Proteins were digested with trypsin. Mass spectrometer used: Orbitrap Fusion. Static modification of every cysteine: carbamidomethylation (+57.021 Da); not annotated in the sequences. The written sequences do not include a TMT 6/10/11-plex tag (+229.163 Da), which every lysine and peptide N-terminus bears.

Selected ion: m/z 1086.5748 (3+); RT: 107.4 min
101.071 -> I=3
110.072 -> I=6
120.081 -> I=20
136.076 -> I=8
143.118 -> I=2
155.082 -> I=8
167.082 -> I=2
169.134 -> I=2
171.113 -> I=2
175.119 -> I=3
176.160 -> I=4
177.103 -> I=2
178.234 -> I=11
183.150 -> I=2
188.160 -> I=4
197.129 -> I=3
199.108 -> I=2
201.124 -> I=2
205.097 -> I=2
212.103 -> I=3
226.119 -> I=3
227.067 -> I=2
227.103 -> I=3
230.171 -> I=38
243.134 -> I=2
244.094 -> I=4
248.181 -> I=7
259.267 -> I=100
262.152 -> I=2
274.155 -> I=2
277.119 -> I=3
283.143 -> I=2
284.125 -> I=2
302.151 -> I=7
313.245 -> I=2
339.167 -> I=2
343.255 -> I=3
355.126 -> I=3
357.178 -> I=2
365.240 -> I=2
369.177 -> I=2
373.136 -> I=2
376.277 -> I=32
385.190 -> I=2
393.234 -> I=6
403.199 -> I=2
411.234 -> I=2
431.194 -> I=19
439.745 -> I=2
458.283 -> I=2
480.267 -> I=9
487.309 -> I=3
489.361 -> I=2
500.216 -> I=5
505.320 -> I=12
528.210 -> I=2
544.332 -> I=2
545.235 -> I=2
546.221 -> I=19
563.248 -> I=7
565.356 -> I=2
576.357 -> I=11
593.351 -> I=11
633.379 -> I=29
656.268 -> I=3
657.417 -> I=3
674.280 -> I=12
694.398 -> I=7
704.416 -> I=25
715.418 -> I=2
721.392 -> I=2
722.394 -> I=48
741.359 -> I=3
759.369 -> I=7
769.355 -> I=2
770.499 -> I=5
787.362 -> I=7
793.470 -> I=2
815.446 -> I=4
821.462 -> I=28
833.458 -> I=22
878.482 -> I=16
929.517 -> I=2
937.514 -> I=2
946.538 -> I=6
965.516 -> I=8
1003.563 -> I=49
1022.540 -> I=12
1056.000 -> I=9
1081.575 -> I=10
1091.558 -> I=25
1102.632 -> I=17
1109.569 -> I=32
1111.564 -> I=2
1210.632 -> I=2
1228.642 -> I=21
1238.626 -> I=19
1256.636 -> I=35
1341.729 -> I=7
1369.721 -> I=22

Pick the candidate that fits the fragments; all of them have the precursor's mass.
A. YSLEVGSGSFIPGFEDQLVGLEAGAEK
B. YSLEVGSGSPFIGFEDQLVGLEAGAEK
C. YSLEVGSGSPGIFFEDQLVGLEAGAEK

Final answer: A, YSLEVGSGSFIPGFEDQLVGLEAGAEK.

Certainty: 99%
Matched peaks:
- y8+, 1003.563
- b4+, 722.394
- intact tag, 230.171
- b10+, 1256.636
- b9+, 1109.569
- y1+, 376.277
- y4+, 633.379
- b5+, 821.462
- y5+, 704.416
- b9-H2O+, 1091.558
- b11+, 1369.721
- y6+, 833.458
- a10+, 1228.642
- imm. F, 120.081
- b10-H2O+, 1238.626
- int(PGFE), 431.194
- int(PGFED), 546.221
- y9+, 1102.632
- b6+, 878.482
- y2+, 505.320
- b8+, 1022.540
- int(PGFEDQ), 674.280
- b3+, 593.351
- y3+, 576.357
- a9+, 1081.575
- b2+, 480.267
- b7+, 965.516
- int(PG), 155.082
- imm. Y, 136.076
- int(PGF), 302.151
- a4+, 694.398
- a11+, 1341.729
- y7+, 946.538
- b1+, 393.234
- int(DQ), 244.094
- y6-H2O+, 815.446
- int(EDQ-H2O), 355.126
- int(FE), 277.119
- y2-H2O+, 487.309
- imm. Q, 101.071
- a5+, 793.470
- a3+, 565.356
- int(DQL), 357.178
- int(SL), 201.124
- int(GF-CO), 177.103
- int(GL-CO), 143.118
- int(EDQ), 373.136
- a1+, 365.240
- int(GL), 171.113
- int(LE), 243.134
- int(GF), 205.097
- y7-NH3+, 929.517
- y12-NH3++, 721.392